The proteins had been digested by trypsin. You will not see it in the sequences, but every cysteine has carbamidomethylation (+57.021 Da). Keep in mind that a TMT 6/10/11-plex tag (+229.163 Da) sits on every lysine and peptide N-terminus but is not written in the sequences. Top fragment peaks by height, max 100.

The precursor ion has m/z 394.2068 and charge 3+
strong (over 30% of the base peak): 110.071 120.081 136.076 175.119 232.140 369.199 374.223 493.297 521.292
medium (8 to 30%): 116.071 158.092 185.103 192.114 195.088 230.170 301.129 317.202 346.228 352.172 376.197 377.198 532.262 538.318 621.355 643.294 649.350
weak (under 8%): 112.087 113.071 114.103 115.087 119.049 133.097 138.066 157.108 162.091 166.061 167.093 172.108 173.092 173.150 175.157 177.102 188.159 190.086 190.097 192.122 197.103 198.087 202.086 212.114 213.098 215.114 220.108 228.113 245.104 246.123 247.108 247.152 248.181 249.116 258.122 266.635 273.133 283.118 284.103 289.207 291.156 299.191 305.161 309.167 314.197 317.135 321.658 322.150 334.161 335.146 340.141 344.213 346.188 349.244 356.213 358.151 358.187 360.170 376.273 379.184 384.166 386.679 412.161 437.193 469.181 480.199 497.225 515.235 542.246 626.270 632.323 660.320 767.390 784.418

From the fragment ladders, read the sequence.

The precursor at m/z 394.2068, charge 3+, has a neutral mass of 1179.599 Da.

y ions read from the C-terminal end; the starting point is water plus a proton (19.018):
y1 175.119: +156.101 = R
y2 232.140: +57.021 = G
y3 369.199: +137.059 = H
y4 532.262: +163.063 = Y
y5 660.320: +128.058 = Q
The gap from the last y ion to the whole peptide (MH+) is 520.29, which corresponds to possibly Q + Y, after taking off the terminal +229.16 (order not shown)

b-ion ladder, read starting at the N-terminus, from a single proton (1.007):
b1 317.202: +316.195 = S with the terminal +229.16
b2 374.223: +57.021 = G
b3 521.292: +147.069 = F
b4 649.350: +128.058 = Q

The spectrum matches SGFQYHGR, whose calculated mass is 1179.599 Da.

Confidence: secure, 99%
Fragment ions: 175.12: y1, 232.14: y2, 369.20: y3, 185.10: y3^2+, 532.26: y4, 266.64: y4^2+, 660.32: y5, 317.20: b1, 374.22: b2, 521.29: b3, 649.35: b4, 157.11: y1-H2O, 158.09: y1-NH3, 215.11: y2-NH3, 352.17: y3-NH3, 515.24: y4-NH3, 258.12: y4-NH3^2+, 643.29: y5-NH3, 322.15: y5-NH3^2+, 356.21: b2-H2O, 632.32: b4-NH3, 289.21: a1, 346.23: a2, 493.30: a3, 621.36: a4, 167.09: internal HG-CO, 195.09: internal HG, 273.13: internal YH-CO, 301.13: internal YH, 358.15: internal YHG, 110.07: immonium H, 112.09: immonium R-NH3, 120.08: immonium F, 136.08: immonium Y, 230.17: whole tag